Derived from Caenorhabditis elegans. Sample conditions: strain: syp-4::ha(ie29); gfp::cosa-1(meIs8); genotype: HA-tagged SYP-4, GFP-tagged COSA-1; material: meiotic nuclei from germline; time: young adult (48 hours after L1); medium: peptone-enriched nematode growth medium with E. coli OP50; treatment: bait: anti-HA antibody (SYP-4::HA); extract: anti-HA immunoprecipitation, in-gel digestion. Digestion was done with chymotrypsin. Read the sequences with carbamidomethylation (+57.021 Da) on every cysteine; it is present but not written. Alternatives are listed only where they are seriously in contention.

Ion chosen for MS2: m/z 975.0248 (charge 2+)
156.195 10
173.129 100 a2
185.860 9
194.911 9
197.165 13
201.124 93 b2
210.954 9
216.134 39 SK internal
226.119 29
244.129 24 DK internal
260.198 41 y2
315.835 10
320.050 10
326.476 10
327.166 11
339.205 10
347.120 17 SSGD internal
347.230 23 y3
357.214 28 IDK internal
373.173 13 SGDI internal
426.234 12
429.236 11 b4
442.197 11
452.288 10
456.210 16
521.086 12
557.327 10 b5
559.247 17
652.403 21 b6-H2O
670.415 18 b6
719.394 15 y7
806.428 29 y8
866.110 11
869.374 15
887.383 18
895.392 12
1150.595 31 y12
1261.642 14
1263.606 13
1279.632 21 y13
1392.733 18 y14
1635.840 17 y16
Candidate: TVIDKLESSGISSGDISKL 0.99
Theoretical neutral mass: 1948.0365 Da; Share of listed intensity explained: 66%; Cleavages seen: 10 of 18; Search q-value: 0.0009; Organism: Caenorhabditis elegans; Neutral mass: 1948.035 Da; Stretches of unproven order: T1-V2, S8-I11, S13-I16, K18-L19